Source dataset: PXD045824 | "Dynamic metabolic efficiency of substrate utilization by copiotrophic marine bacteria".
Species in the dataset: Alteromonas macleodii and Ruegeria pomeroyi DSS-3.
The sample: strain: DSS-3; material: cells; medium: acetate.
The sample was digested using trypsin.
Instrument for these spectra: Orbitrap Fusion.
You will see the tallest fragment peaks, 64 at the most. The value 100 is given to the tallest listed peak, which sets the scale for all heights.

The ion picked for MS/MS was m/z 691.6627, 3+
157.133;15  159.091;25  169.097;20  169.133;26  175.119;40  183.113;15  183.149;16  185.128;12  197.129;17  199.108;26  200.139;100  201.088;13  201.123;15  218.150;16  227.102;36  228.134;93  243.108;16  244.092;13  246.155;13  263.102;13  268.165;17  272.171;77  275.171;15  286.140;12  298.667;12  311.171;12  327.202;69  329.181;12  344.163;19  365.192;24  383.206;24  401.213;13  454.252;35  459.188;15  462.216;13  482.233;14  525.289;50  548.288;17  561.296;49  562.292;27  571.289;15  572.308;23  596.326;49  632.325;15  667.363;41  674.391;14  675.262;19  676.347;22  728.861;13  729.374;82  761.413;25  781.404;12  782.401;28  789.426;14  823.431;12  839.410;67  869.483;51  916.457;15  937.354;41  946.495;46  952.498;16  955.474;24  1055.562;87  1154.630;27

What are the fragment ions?
y1+ +R = 175.119, y2+ +A = 246.155, y4+ +AH = 454.252, y5+ +A = 525.289, y6+ +A = 596.326, y6++ = 298.667, y7+ +A = 667.363, y9+ +GD = 839.410, y10+ +L = 952.498, b2+ +IA = 185.128, a2+ = 157.133, internal GDA = 244.092, internal APV = 268.165, internal DLG = 286.140, internal PVM(+15.99) = 344.163, internal PVM(+15.99)D = 459.188, internal PVM(+15.99)DSE = 675.262

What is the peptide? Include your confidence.
IAPVM(+15.99)DSEFDLGDAAAAHAR
Assignment confidence: 99%
Alternatives: none found
Looks chimeric with: NLVWSGSHLIGAK, charge 2, m/z 691.38; its peaks: y2+ = 218.150, b2+ = 228.134, y3+ = 275.171, b3+ = 327.202, y9+ = 869.483, y10+ = 1055.562, y11+ = 1154.630